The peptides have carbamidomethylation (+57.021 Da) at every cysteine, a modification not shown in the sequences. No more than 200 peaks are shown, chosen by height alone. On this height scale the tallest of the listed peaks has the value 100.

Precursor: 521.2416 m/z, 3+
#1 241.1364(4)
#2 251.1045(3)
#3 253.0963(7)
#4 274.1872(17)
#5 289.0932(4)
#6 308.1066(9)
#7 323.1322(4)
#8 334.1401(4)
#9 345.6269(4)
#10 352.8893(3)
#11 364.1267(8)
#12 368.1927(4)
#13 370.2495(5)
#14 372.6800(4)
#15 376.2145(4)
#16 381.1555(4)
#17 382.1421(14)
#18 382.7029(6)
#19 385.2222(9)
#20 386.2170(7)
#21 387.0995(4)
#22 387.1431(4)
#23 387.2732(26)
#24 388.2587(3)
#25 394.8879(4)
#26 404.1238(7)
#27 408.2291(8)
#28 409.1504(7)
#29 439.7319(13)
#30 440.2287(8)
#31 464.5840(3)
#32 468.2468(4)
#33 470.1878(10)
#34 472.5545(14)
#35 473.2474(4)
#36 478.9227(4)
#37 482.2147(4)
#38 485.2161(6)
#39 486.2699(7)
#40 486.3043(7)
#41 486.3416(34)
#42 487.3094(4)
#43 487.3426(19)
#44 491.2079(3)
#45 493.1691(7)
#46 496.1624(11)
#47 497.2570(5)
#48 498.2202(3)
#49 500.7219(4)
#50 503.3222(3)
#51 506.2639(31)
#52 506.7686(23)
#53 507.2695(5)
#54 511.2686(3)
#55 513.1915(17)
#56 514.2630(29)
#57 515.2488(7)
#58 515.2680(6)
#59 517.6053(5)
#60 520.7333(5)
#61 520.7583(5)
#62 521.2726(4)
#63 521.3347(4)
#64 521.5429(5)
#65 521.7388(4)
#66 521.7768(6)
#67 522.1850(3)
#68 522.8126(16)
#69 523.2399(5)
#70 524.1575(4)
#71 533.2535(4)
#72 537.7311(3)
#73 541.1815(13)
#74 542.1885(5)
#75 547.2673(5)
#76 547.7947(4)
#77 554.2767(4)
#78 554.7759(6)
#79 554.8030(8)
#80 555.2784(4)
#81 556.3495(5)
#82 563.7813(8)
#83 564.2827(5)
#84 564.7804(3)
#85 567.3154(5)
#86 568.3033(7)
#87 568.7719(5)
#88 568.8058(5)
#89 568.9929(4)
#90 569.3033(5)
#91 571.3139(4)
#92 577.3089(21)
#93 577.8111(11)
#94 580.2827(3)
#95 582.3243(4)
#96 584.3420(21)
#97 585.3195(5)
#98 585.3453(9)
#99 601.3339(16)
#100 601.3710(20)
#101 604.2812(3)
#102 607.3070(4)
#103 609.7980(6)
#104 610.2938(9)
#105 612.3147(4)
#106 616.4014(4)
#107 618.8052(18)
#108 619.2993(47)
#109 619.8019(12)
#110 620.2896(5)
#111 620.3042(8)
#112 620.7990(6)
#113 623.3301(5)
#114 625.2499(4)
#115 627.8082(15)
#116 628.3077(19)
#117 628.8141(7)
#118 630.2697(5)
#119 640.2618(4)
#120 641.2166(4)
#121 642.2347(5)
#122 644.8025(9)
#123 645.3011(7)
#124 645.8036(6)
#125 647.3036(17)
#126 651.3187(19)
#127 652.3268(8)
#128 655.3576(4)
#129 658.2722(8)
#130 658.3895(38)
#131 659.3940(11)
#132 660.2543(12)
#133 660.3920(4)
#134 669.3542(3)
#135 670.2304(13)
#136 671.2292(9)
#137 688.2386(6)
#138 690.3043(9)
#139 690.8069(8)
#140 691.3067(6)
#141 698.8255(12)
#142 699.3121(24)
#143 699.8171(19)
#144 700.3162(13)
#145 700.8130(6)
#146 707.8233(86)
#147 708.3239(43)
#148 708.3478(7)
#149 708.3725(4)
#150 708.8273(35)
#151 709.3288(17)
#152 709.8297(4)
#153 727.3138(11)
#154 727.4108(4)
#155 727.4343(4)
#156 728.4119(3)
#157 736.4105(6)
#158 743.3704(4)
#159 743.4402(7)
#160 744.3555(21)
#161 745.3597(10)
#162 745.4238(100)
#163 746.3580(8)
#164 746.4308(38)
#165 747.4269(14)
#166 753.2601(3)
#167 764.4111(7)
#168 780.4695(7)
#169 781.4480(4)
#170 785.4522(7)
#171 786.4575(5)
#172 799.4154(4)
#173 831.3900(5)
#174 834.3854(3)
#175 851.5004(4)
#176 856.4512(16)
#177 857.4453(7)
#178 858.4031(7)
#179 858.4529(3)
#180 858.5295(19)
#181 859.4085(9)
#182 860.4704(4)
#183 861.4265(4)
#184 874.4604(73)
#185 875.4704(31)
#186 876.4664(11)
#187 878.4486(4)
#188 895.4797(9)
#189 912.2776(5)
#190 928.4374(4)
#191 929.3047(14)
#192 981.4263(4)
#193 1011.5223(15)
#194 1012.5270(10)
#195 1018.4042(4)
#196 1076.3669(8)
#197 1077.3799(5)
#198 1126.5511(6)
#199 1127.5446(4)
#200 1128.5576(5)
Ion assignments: y2 +VR 274.19; y3 +L 387.27; y4 +V 486.34; y5 +D 601.37; y6 +G 658.39; y7 +S 745.42; y8 +E 874.46; y9 +H 1011.52; y9++ 506.26; y10 +D 1126.55; y10++ 563.78; y11++ +Q 627.81; y12++ +C 707.82; b2 +FC 308.11; b6++ 409.15; b9 +SGD 1076.37; y3-NH3 370.25; y5-NH3 584.34; y7-H2O 727.41; y8-H2O 856.45; y9-H2O++ 497.26; y10-H2O++ 554.78; y11-H2O++ 618.81; y11-NH3++ 619.30; y12-H2O++ 698.83; y12-NH3++ 699.31; b5-H2O 670.23; internal CQD 404.12; internal CQDH 541.18; y4 13C 487.34; y9++ 13C 506.77; y9++ 13C2 507.27; internal CQDH 13C 542.19; y10-H2O++ 13C 555.28; y10++ 13C 564.28; y10++ 13C2 564.78; y5-NH3 13C 585.35; y11-NH3++ 13C 619.80; y11-NH3++ 13C2 620.30; y11++ 13C 628.31; y11++ 13C2 628.81; y6 13C 659.39; y6 13C2 660.39; b5-H2O 13C 671.23; y12-NH3++ 13C 699.82; y12-NH3++ 13C2 700.32; y12-NH3++ 13C3 700.81; y12++ 13C 708.32; y12++ 13C2 708.83; y12++ 13C3 709.33; y7-H2O 13C 728.41; y7 13C 746.43; y8 13C 875.47; y8 13C2 876.47; y9 13C 1012.53; b9 13C 1077.38; y10 13C 1127.54; y10 13C2 1128.56
Sequences that fit:
1. FCQDHESGDVLVR (0.99)
Formula: C65H100N20O23S | Mass error: +2.5 ppm | Intensity explained: 54% | Bonds covered: 11 of 12 | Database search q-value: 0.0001 | Precursor neutral mass: 1560.703 Da | Residues whose order the peaks leave open: V12-R13

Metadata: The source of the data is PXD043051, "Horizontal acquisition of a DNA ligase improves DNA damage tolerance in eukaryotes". The sample under study is from Adineta vaga. Experimental condition: material: whole animal soluble protein extract. The protease used was trypsin. Acquisition was done on timsTOF Pro.